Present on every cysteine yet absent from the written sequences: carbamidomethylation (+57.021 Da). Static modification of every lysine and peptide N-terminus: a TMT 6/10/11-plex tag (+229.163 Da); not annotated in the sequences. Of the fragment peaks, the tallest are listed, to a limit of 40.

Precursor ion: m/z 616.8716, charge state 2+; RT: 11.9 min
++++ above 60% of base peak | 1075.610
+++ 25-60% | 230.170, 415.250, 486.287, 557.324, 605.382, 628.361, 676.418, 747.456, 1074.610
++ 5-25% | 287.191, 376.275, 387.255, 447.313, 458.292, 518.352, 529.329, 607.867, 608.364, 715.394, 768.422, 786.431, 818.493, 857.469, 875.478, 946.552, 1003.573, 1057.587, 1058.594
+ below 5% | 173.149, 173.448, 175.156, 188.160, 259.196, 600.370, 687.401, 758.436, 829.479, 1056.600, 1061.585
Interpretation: GQAAASAAK (99%)
Theoretical neutral mass: 1231.7290 Da; Error: -0.3 ppm; Intensity explained: 71%; Bonds covered: 8 of 8; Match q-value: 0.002; Protein match: Large ribosomal subunit protein uL2z (RPL8A, P46286); Position in protein: 248-256; Species: Arabidopsis thaliana; Observed mass: 1231.729 Da; Stretches of unproven order: none
Fragment ions: 230.170 [tag ion], 259.196 [a1], 287.191 [b1], 376.275 [y1], 387.255 [a2], 415.250 [b2], 447.313 [y2], 458.292 [a3], 486.287 [b3], 518.352 [y3], 529.329 [a4], 557.324 [b4], 600.370 [a5], 605.382 [y4], 607.867 [prec-H2O++], 608.364 [prec-NH3++], 628.361 [b5], 676.418 [y5], 687.401 [a6], 715.394 [b6], 747.456 [y6], 758.436 [a7], 768.422 [b7-H2O], 786.431 [b7], 818.493 [y7], 857.469 [b8], 946.552 [y8]

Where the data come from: Origin (species): Arabidopsis thaliana. Digestion: trypsin. Instrument: Q Exactive, HCD.